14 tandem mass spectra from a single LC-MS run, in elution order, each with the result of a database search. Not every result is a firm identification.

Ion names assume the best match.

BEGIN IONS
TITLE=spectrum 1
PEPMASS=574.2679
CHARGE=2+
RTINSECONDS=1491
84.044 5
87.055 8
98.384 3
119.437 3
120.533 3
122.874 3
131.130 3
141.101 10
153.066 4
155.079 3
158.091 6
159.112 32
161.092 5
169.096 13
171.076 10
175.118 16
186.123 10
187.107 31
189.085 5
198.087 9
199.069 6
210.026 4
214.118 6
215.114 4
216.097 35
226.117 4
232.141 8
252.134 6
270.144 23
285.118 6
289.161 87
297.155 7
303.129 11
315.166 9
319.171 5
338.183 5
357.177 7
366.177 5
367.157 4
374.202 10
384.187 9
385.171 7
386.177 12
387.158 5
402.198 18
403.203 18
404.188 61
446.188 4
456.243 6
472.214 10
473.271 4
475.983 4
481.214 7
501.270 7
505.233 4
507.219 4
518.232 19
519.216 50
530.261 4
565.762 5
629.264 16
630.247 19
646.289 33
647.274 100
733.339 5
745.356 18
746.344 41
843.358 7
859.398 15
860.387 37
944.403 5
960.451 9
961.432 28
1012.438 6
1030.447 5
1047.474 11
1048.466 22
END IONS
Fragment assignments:
ion	m/z
y(1)	175.118
y(2)	232.141
y(3)	289.161
y(4)	404.188
y(5)	519.216
y(6)	647.274
y(7)	746.344
y(8)	860.387
y(9)	961.432
y(9)(2+)	481.214
y(10)	1048.466
b(2)	187.107
b(4)	402.198
b(5)	501.270
y(1)-NH3	158.091
y(2)-NH3	215.114
y(4)-H2O	386.177
y(4)-NH3	387.158
y(6)-H2O	629.264
y(6)-NH3	630.247
y(8)-NH3	843.358
y(9)-NH3	944.403
y(9)-H2O(2+)	472.214
y(10)-H2O	1030.447
b(2)-H2O	169.096
b(3)-H2O	270.144
b(4)-H2O	384.187
b(4)-NH3	385.171
a(2)	159.112
a(4)	374.202
a(5)	473.271
parent-NH3(2+)	565.762
int ST-CO	161.092
int ST-H2O	171.076
int NV-CO	186.123
int ST	189.085
int TN-H2O	198.087
int NV	214.118
int TN	216.097
int STN-H2O	285.118
int TNV-H2O	297.155
int STN	303.129
int TNV	315.166
imm. Q-NH3	84.044
imm. N	87.055
Best candidate: VSTNVQDN[Deamidated]GGR, probability 95%
Formula: C44H74N16O20 | Bonds covered: 10 of 10 | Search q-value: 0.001 | Precursor neutral mass: 1146.521 Da

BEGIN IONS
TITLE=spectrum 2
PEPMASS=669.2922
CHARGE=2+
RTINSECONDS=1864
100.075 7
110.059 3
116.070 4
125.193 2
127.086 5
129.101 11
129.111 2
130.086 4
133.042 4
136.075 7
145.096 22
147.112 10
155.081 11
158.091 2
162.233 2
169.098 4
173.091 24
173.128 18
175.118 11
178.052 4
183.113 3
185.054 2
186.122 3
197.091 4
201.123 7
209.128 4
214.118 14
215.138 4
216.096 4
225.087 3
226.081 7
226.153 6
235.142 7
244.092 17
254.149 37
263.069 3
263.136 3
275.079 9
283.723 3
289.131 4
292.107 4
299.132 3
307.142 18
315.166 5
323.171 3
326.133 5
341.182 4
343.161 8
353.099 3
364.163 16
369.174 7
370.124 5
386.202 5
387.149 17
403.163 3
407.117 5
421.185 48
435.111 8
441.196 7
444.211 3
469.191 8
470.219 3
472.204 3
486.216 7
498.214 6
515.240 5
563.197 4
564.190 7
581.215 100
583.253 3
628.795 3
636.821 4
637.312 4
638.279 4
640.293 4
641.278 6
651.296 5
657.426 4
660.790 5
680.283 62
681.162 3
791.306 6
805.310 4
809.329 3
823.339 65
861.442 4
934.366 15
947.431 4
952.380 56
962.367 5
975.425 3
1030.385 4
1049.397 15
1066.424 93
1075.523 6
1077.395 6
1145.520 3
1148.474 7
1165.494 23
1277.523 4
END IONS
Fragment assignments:
ion	m/z
y(1)	147.112
y(2)	307.142
y(3)	364.163
y(4)	421.185
y(5)	581.215
y(6)	680.283
y(7)	823.339
y(8)	952.380
y(9)	1066.424
y(10)	1165.494
y(10)(2+)	583.253
b(2)	173.091
b(4)	386.202
b(5)	515.240
y(1)-H2O	129.101
y(1)-NH3	130.086
y(2)-H2O	289.131
y(5)-NH3	564.190
y(8)-H2O	934.366
y(9)-NH3	1049.397
y(10)-NH3	1148.474
b(2)-H2O	155.081
b(3)-H2O	254.149
b(4)-NH3	369.174
b(5)-NH3	498.214
b(6)-H2O	640.293
b(6)-NH3	641.278
a(2)	145.096
int TV-CO	173.128
int TV-H2O	183.113
int VN-CO	186.122
int TV	201.123
int VN	214.118
int NE-CO	216.096
int NE-H2O	226.081
int NE	244.092
int C[Carbamidomethyl]GG	275.079
int TVN	315.166
int VNE	343.161
int NEE[Methyl]	387.149
int E[Methyl]VC[Carbamidomethyl]	403.163
int C[Carbamidomethyl]GGC[Carbamidomethyl]	435.111
int VNEE[Methyl]	486.216
imm. C(cam)	133.042
Best candidate: ATVNEE[Methyl]VC[Carbamidomethyl]GGC[Carbamidomethyl]K, probability 90%
Formula: C52H88N16O21S2 | Bonds covered: 10 of 11 | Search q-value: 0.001 | Taxon: Methanococcus maripaludis | Precursor neutral mass: 1336.570 Da

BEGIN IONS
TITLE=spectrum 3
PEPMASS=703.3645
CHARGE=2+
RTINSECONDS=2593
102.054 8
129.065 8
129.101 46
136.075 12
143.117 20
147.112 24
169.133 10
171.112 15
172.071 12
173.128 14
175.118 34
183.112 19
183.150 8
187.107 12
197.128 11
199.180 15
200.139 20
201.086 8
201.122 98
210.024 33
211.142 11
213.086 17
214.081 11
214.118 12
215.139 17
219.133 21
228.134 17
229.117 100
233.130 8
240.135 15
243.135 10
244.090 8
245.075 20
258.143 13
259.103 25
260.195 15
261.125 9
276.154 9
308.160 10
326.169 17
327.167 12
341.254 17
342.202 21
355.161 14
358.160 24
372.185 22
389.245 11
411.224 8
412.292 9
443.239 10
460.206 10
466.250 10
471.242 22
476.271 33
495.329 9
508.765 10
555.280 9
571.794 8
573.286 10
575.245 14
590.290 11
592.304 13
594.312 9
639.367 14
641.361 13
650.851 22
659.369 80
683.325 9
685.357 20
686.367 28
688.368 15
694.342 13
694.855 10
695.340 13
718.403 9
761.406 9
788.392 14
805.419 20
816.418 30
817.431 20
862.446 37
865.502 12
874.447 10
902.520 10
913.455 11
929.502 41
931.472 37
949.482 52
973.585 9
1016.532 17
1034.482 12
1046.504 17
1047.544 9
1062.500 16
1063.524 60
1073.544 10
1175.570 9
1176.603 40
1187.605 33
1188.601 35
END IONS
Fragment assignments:
ion	m/z
y(1)	147.112
y(2)	276.154
y(3)	389.245
y(4)	476.271
y(6)	718.403
y(7)	805.419
y(8)	862.446
y(9)	949.482
y(10)	1063.524
y(11)	1176.603
b(2)	229.117
b(3)	342.202
y(1)-H2O	129.101
y(2)-H2O	258.143
y(7)-NH3	788.392
y(9)-H2O	931.472
y(10)-NH3	1046.504
a(2)	201.122
parent-NH3(2+)	694.342
int NSG	259.103
int LNSG	372.185
imm. E	102.054
Best candidate: VELNSGSELSIEK with an M+1 precursor, probability 99%
Formula: C59H101N15O24 | Bonds covered: 10 of 12 | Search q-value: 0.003 | Precursor neutral mass: 1404.714 Da (M+1 peak)

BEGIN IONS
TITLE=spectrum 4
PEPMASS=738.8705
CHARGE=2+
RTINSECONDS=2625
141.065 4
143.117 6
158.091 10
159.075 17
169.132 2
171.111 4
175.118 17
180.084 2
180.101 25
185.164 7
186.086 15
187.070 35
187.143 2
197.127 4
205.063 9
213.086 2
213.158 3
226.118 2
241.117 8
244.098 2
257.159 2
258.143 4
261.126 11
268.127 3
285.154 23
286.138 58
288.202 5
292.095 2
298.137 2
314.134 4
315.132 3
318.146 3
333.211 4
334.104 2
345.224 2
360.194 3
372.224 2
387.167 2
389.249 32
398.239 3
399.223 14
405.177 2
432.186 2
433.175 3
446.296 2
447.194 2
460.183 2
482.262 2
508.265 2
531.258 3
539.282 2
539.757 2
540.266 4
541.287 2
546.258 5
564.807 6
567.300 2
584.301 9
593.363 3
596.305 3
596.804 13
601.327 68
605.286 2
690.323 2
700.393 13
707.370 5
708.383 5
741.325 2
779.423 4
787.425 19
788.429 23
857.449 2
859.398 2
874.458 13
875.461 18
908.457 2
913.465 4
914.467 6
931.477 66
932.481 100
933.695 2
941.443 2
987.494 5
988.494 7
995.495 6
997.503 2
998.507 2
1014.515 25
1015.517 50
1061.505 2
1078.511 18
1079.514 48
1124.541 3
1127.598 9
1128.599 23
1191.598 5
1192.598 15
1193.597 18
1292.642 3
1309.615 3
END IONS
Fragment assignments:
ion	m/z
y(1)	175.118
y(2)	288.202
y(3)	389.249
y(5)	601.327
y(6)	700.393
y(7)	787.425
y(8)	874.458
y(9)	931.477
y(10)	1078.511
y(10)(2+)	539.757
y(11)	1191.598
y(11)(2+)	596.305
b(2)	187.070
b(3)	286.138
b(4)	399.223
b(5)	546.258
y(1)-NH3	158.091
y(3)-NH3	372.224
y(5)-NH3	584.301
y(9)-H2O	913.465
y(10)-CH4SO	1014.515
y(11)-CH4SO	1127.598
b(3)-H2O	268.127
b(5)-CH4SO	482.262
b(6)-CH4SO	539.282
a(2)	159.075
a(3)	258.143
int AV-CO	143.117
int VP-CO	169.132
int AV	171.111
int VI-CO	185.164
int VP	197.127
int M[Oxidation]G	205.063
int PD	213.086
int VI	213.158
int IM[Oxidation]	261.126
int M[Oxidation]GS	292.095
int PDT	314.134
int IM[Oxidation]G	318.146
int VIM[Oxidation]	360.194
int IM[Oxidation]GS	405.177
Best candidate: N[Deamidated]AVIM[Oxidation]GSSVPDTLR, probability 98%
Formula: C61H105N17O23S | Bonds covered: 11 of 13 | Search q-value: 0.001 | Precursor neutral mass: 1475.726 Da

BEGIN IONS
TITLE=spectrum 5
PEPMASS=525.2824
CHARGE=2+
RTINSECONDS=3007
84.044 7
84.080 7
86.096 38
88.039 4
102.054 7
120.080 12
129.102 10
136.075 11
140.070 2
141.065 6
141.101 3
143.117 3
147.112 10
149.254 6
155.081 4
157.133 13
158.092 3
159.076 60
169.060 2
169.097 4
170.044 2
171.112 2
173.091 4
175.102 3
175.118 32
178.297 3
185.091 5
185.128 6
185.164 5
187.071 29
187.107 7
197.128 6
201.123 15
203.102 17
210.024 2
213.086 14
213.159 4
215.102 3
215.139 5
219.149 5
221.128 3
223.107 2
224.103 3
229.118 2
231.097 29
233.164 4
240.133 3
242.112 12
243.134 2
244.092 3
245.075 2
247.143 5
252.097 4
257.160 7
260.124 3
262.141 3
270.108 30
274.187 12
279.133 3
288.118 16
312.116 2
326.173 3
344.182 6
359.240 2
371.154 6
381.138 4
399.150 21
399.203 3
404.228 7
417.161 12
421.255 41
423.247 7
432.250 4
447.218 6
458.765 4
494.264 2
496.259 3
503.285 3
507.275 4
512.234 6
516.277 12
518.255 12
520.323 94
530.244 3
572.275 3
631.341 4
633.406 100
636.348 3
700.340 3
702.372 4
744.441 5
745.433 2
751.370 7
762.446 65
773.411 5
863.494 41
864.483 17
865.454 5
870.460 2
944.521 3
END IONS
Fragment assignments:
ion	m/z
y(1)	175.118
y(2)	274.187
y(3)	421.255
y(4)	520.323
y(5)	633.406
y(6)	762.446
y(7)	863.494
y(7)(2+)	432.250
b(2)	187.071
b(3)	288.118
b(4)	417.161
b(5)	530.244
y(1)-NH3	158.092
y(2)-NH3	257.160
y(3)-NH3	404.228
y(6)-H2O	744.441
y(7)-H2O(2+)	423.247
y(8)-H2O(2+)	458.765
b(2)-H2O	169.060
b(3)-H2O	270.108
b(4)-H2O	399.150
b(5)-H2O	512.234
a(1)	88.039
a(2)	159.076
a(3)	260.124
parent-H2O(2+)	516.277
int AT-H2O	155.081
int AT	173.091
int IV-CO	185.164
int TE-CO	203.102
int TE-H2O	213.086
int IV	213.159
int EI-CO	215.139
int VF-CO	219.149
int TE	231.097
int EI	243.134
int VF	247.143
int TEI	344.182
imm. E-H2O	84.044
imm. L/I	86.096
imm. E	102.054
imm. F	120.080
Best candidate: DATEIVFVR, probability 99%
Formula: C47H76N12O15 | Bonds covered: 7 of 8 | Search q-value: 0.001 | Precursor neutral mass: 1048.550 Da | Termini: one end was not made by the enzyme

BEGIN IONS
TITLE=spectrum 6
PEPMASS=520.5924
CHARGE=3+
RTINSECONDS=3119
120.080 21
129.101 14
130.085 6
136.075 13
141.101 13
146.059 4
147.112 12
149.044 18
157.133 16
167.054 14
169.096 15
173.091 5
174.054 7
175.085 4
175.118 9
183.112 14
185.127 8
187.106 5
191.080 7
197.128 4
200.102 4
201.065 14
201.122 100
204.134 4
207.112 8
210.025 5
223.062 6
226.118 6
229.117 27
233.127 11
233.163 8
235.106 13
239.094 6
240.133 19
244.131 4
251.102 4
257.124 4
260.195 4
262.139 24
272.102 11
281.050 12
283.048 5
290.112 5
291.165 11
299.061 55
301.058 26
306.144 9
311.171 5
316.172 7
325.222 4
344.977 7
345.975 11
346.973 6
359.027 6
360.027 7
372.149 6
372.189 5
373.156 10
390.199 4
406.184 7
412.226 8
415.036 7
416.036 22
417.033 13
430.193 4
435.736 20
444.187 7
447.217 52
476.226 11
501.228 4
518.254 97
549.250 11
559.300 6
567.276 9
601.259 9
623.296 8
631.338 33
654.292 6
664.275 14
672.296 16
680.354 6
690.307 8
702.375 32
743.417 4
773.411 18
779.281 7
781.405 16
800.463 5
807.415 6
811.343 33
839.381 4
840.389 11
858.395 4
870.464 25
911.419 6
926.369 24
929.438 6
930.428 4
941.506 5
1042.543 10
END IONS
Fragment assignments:
ion	m/z
y(1)	147.112
y(2)	262.139
y(3)	390.199
y(4)	447.217
y(5)	518.254
y(6)	631.338
y(6)(2+)	316.172
y(7)	702.375
y(8)	773.411
y(9)	870.464
y(9)(2+)	435.736
y(10)	941.506
y(11)	1042.543
b(2)	229.117
b(6)	690.307
b(8)	858.395
b(9)	929.438
y(1)-H2O	129.101
y(1)-NH3	130.085
y(2)-H2O	244.131
y(3)-H2O	372.189
y(4)-NH3	430.193
y(5)-NH3	501.228
b(5)-H2O	601.259
b(6)-H2O	672.296
b(8)-H2O	840.389
b(9)-H2O	911.419
a(2)	201.122
int AP-CO	141.101
int AI-CO	157.133
int AP	169.096
int AT	173.091
int AI	185.127
int APA	240.133
int AGQ	257.124
int W[Dioxidation]A	290.112
int APAA	311.171
int AGQD	372.149
Best candidate: DLW[Dioxidation]ATAPAAIAGQDK, probability 85% / another sequence or form, probability 15%
Formula: C68H106N18O24 | Bonds covered: 12 of 14 | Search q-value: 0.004 | Taxon: Methanococcus maripaludis | Precursor neutral mass: 1558.755 Da

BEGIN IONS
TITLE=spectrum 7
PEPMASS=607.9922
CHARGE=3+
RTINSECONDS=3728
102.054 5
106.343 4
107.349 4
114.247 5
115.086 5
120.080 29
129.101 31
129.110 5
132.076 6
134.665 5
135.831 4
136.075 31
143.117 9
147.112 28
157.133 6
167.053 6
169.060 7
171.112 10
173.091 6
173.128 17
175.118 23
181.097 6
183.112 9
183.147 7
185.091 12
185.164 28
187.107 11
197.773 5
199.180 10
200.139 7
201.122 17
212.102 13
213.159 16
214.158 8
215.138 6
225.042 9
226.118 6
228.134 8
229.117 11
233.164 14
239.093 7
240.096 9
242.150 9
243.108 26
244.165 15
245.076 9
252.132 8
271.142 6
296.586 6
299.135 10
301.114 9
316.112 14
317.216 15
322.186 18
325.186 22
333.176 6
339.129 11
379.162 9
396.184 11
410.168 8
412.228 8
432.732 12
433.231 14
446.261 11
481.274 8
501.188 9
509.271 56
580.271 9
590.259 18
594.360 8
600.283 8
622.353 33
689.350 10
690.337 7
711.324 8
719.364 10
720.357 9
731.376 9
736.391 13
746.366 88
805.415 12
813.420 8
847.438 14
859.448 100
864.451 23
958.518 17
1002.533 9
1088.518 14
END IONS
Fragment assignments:
ion	m/z
y(1)	147.112
y(3)	317.216
y(4)	446.261
y(6)	689.350
y(7)	746.366
y(8)	859.448
y(9)	958.518
b(2)	185.091
b(4)	396.184
b(5)	509.271
b(6)	622.353
b(7)	736.391
b(8)	864.451
y(1)-H2O	129.101
b(4)-NH3	379.162
b(7)-NH3	719.364
b(8)-NH3	847.438
a(5)	481.274
a(6)	594.360
int SPN	299.135
int GQD	301.114
int DEA	316.112
int PNL	325.186
imm. E	102.054
Best candidate: PSPNLINQVIGQDEAVK, probability 99%
Formula: C79H132N22O27 | Bonds covered: 12 of 16 | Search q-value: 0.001 | Precursor neutral mass: 1820.955 Da

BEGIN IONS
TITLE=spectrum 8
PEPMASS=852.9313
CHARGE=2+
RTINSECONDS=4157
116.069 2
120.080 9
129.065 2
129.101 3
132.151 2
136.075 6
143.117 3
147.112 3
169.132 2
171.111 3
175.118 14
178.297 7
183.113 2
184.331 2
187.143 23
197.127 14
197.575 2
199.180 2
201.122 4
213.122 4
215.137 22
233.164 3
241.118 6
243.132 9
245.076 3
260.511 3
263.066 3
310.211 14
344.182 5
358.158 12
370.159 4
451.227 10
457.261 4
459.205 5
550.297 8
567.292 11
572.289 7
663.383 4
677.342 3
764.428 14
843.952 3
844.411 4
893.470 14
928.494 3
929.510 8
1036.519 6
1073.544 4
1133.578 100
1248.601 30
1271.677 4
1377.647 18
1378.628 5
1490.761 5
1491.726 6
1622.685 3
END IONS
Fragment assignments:
ion	m/z
y(1)	175.118
y(3)	451.227
y(4)	550.297
y(5)	663.383
y(6)	764.428
y(7)	893.470
y(8)	1036.519
y(9)	1133.578
y(9)(2+)	567.292
y(10)	1248.601
y(11)	1377.647
b(2)	215.137
b(4)	457.261
b(5)	572.289
b(2)-H2O	197.127
b(3)-H2O	310.211
a(2)	187.143
parent-NH3(2+)	844.411
int PE[Methyl]-CO	213.122
int PE[Methyl]	241.118
int LE	243.132
int ED	245.076
int TLE	344.182
int LED	358.158
int PE[Methyl]E	370.159
int TLED	459.205
imm. F	120.080
Best candidate: ITLEDPE[Methyl]ETIVFER, probability 85% / another sequence or form, probability 15%
Formula: C76H121N17O27 | Bonds covered: 11 of 13 | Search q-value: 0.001 | Taxon: Methanococcus maripaludis | Precursor neutral mass: 1703.848 Da

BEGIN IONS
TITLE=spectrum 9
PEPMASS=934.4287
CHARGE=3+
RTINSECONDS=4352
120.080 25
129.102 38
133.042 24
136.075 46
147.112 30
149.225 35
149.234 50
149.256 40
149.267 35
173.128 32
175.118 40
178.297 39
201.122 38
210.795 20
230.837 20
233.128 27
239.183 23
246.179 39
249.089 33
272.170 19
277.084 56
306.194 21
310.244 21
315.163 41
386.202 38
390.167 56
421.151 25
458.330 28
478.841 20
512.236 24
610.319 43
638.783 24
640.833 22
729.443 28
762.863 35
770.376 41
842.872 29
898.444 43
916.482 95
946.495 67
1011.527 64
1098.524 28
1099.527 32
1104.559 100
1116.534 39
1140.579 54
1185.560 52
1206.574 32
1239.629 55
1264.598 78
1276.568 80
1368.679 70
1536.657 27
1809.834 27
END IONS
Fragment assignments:
ion	m/z
y(1)	147.112
y(2)	246.179
y(3)(2+)	173.128
y(4)	458.330
y(7)	729.443
y(9)	946.495
y(11)	1104.559
y(12)	1264.598
y(14)(2+)	762.863
y(15)(2+)	842.872
b(2)	277.084
b(3)	390.167
b(9)	1116.534
b(10)	1276.568
b(10)(2+)	638.783
b(12)	1536.657
y(1)-H2O	129.102
b(9)-H2O	1098.524
a(2)	249.089
int C[Carbamidomethyl]PY	421.151
imm. F	120.080
imm. C(cam)	133.042
imm. Y	136.075
b(9)-H2O+i	1099.527
Best candidate: M[Oxidation]ELDFIHTIC[Carbamidomethyl]PYC[Carbamidomethyl]GTGC[Carbamidomethyl]GVDLVVK with an M+1 precursor, probability 99%
Formula: C121H190N30O38S4 | Bonds covered: 12 of 23 | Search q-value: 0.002 | Taxon: Methanococcus maripaludis | Precursor neutral mass: 2800.264 Da (M+1 peak)

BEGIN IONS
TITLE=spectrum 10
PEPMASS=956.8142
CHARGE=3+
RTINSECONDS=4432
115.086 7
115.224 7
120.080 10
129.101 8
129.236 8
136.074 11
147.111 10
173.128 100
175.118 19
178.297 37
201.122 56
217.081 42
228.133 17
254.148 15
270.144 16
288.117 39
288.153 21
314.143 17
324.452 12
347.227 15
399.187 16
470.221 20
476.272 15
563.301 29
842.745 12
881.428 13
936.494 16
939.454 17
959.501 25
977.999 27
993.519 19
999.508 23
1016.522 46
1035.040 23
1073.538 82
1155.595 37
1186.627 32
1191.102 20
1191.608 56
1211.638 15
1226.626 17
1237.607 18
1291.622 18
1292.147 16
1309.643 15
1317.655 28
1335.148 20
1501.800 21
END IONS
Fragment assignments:
ion	m/z
y(1)	147.111
y(3)	347.227
y(4)	476.272
y(5)	563.301
y(9)	959.501
y(10)	1016.522
y(11)	1073.538
y(12)	1186.627
y(13)	1317.655
y(15)	1501.800
y(20)(2+)	977.999
y(24)(2+)	1155.595
y(25)(2+)	1191.102
y(26)(2+)	1226.626
b(2)	201.122
b(3)	288.153
y(1)-H2O	129.101
y(10)-NH3	999.508
b(3)-H2O	270.144
b(4)-H2O	399.187
b(5)-H2O	470.221
a(2)	173.128
int SE	217.081
int IGG	228.133
int SEA	288.117
int AAGN	314.143
y(25)(2+)+i	1191.608
Best candidate: SLSEAAGNAITGASHAIMIGGPDAISETVK, probability 99%
Formula: C121H202N34O44S | Bonds covered: 16 of 29 | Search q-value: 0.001 | Taxon: Methanococcus maripaludis | Precursor neutral mass: 2867.421 Da | Termini: one end was not made by the enzyme

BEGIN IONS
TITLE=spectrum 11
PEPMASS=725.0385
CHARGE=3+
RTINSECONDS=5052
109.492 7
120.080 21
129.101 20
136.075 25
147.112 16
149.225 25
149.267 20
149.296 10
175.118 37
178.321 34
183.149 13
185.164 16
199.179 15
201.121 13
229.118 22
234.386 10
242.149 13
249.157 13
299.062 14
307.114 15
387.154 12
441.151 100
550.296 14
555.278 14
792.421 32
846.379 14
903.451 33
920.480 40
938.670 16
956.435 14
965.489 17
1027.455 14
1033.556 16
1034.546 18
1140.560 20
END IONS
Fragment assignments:
ion	m/z
y(1)	175.118
y(4)	550.296
y(6)	792.421
y(7)	920.480
y(8)	1033.556
b(5)	555.278
b(9)	956.435
b(10)	1027.455
b(11)	1140.560
y(7)-NH3	903.451
imm. F	120.080
Best candidate: KSD[Dehydrated]LEANSEALIQEIDFLR, probability 15% / KS[Dehydrated]DLEANSEALIQEIDFLR, probability 10% / KSDLE[Dehydrated]ANSEALIQEIDFLR, probability 10% / another sequence or form, probability 65%
Precursor neutral mass: 2172.094 Da

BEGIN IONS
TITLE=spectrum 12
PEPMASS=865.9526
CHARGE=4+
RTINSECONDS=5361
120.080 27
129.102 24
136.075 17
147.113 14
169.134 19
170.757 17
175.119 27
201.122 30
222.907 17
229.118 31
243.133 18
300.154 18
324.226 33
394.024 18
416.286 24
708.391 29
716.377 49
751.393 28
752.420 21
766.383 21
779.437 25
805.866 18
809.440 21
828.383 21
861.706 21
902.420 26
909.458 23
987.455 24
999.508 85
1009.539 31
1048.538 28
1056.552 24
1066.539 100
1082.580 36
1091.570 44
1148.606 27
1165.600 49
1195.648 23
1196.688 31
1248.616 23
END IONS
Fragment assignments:
ion	m/z
y(1)	147.113
y(4)	416.286
y(6)	708.391
y(7)	779.437
y(9)	1009.539
y(10)	1066.539
y(11)	1165.600
b(3)	324.226
b(7)	752.420
b(19)(2+)	1056.552
b(21)(2+)	1148.606
y(1)-H2O	129.102
y(10)-H2O	1048.538
parent-NH3(4+)	861.706
int LGQ[Deamidated]	300.154
imm. Y	136.075
Best candidate: IPLLGQ[Deamidated]EM[Oxidation]VVVKLDTDDDLAIVGTEAYEGVIK, probability 60% / IPLLGQEM[Oxidation]VVVKLDTDDDLAIVGTEAYEGVIK with an M+1 precursor, probability 15% / another sequence or form, probability 25%
Precursor neutral mass: 3459.781 Da

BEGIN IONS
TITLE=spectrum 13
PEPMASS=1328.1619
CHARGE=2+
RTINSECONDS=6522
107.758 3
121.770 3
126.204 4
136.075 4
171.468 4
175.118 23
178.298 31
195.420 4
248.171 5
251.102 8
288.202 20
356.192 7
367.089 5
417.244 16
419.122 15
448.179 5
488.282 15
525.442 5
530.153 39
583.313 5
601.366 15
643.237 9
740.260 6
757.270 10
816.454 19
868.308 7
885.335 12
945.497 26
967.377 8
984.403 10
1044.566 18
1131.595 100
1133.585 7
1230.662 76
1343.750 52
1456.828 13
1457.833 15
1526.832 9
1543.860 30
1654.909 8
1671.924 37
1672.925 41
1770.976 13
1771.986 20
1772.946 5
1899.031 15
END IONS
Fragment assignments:
ion	m/z
y(1)	175.118
y(2)	288.202
y(3)	417.244
y(4)	488.282
y(5)	601.366
y(7)	816.454
y(8)	945.497
y(9)	1044.566
y(10)	1131.595
y(11)	1230.662
y(12)	1343.750
y(13)	1456.828
y(14)	1543.860
y(15)	1671.924
y(16)	1770.976
y(17)	1899.031
b(2)	251.102
b(4)	530.153
b(5)	643.237
b(6)	757.270
b(7)	885.335
b(8)	984.403
y(14)-NH3	1526.832
y(15)-NH3	1654.909
b(6)-NH3	740.260
b(7)-NH3	868.308
b(8)-NH3	967.377
int QLN	356.192
int SC[Trioxidation]Q	367.089
imm. Y	136.075
y(13)+i	1457.833
y(15)+i	1672.925
y(16)+i	1771.986
Best candidate: YSC[Trioxidation]QLNQVQSLIVSVESQLAEIR, probability 85% / another sequence or form, probability 15%
Formula: C112H187N31O41S | Bonds covered: 19 of 22 | Precursor neutral mass: 2654.309 Da

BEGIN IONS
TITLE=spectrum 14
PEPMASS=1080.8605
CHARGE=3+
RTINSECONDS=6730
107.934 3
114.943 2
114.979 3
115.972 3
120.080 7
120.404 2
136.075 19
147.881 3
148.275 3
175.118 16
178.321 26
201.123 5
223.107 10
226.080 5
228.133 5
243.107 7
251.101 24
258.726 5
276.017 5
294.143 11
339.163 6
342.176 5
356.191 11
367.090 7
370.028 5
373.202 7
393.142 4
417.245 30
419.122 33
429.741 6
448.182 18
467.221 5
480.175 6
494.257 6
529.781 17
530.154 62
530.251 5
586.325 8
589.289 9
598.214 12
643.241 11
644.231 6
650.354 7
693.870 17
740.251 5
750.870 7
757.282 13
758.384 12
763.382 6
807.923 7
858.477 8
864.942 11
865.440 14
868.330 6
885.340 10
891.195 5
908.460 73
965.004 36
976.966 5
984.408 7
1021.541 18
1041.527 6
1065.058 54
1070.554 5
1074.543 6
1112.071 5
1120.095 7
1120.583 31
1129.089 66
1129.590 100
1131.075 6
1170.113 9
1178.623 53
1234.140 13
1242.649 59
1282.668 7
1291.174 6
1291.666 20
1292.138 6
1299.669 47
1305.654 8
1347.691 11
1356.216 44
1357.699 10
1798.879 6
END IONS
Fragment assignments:
ion	m/z
y(1)	175.118
y(3)	417.245
y(5)	589.289
y(6)(2+)	373.202
y(7)	858.477
y(7)(2+)	429.741
y(8)(2+)	494.257
y(9)(2+)	529.781
y(10)(2+)	586.325
y(11)(2+)	650.354
y(12)(2+)	693.870
y(13)(2+)	758.384
y(14)(2+)	807.923
y(15)(2+)	864.942
y(16)(2+)	908.460
y(17)(2+)	965.004
y(18)(2+)	1021.541
y(19)(2+)	1065.058
y(20)(2+)	1129.089
y(21)(2+)	1178.623
y(22)(2+)	1242.649
y(23)(2+)	1299.669
y(24)(2+)	1356.216
b(2)	251.101
b(4)	530.154
b(5)	643.241
b(6)	757.282
b(7)	885.340
b(8)	984.408
y(9)-NH3	1041.527
y(11)-NH3	1282.668
y(16)-NH3	1798.879
y(20)-H2O(2+)	1120.095
y(20)-NH3(2+)	1120.583
y(21)-NH3(2+)	1170.113
y(22)-NH3(2+)	1234.140
y(23)-NH3(2+)	1291.174
y(24)-NH3(2+)	1347.691
b(6)-NH3	740.251
a(2)	223.107
int SL	201.123
int LN	228.133
int NQ	243.107
int NQV	342.176
int QLN	356.191
int SC[Trioxidation]Q	367.090
int C[Trioxidation]QL	393.142
int SC[Trioxidation]QL	480.175
imm. Y	136.075
y(15)(2+)+i	865.440
y(20)(2+)+i	1129.590
Best candidate: YSC[Trioxidation]QLNQVQSLISNVESQLAEIRGDLER, probability 85% / another sequence or form, probability 15%
Formula: C134H222N40O51S | Bonds covered: 23 of 27 | Precursor neutral mass: 3239.560 Da

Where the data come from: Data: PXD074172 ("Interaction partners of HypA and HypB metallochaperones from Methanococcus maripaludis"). In terms of species, the sample is from Methanococcus maripaludis. Sample details: material: Strep-Tactin affinity-purified protein complexes. The digest was prepared with trypsin. Run on Orbitrap Fusion Lumos.